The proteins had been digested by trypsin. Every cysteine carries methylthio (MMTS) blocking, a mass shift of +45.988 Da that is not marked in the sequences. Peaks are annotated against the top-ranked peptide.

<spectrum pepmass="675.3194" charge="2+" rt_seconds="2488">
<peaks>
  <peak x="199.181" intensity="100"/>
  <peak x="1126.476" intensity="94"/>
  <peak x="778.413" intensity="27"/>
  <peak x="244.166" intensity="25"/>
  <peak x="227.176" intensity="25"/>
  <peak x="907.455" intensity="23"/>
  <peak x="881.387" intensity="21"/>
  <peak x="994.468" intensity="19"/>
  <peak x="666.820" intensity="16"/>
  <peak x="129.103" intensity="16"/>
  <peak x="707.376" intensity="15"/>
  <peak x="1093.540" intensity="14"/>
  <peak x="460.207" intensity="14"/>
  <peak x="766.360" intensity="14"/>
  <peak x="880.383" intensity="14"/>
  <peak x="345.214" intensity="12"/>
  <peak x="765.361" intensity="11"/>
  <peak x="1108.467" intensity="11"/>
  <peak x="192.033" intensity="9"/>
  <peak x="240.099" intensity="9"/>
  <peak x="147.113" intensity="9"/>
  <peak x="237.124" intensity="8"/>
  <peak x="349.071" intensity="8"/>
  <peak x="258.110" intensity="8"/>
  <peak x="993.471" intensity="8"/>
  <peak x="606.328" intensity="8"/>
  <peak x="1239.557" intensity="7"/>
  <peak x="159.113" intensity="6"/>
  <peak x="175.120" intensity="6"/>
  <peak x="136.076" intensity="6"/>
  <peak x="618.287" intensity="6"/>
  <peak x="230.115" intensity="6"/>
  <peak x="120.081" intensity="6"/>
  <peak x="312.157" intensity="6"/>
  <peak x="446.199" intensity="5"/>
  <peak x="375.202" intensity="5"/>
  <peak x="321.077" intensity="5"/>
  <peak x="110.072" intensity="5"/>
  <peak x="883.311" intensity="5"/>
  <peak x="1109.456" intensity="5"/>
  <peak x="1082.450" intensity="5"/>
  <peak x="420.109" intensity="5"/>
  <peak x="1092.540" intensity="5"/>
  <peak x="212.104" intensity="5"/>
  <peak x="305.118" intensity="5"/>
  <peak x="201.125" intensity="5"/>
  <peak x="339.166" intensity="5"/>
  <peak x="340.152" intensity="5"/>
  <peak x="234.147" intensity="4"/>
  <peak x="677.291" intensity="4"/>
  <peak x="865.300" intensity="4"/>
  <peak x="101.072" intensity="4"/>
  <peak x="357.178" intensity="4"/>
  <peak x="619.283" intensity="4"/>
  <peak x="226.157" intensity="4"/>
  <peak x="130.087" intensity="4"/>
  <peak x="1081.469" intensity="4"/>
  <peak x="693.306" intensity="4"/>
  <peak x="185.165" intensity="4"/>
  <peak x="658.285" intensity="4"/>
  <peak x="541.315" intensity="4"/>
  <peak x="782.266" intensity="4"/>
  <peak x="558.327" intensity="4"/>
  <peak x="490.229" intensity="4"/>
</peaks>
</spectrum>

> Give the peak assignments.
101.072: a(1) | 120.081: Imm-F | 175.120: y(1) | 230.115: a(2) | 240.099: b(2)-H2O | 258.110: b(2) | 339.166: b(3)-H2O | 340.152: b(3)-NH3 | 357.178: b(3) | 375.202: y(3) | 490.229: y(4) | 618.287: y(5) | 765.361: y(6) | 880.383: y(7) | 993.471: y(8) | 1092.540: y(9)

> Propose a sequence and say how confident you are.
1) QEVLDFQDAER | firm, 99%

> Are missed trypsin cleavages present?
No, none.

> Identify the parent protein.
Low-affinity phosphate transporter PHO91 (PHO91, P27514), residues 323 to 333.

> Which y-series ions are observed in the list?
y1, y3, y4, y5, y6, y7, y8 and y9.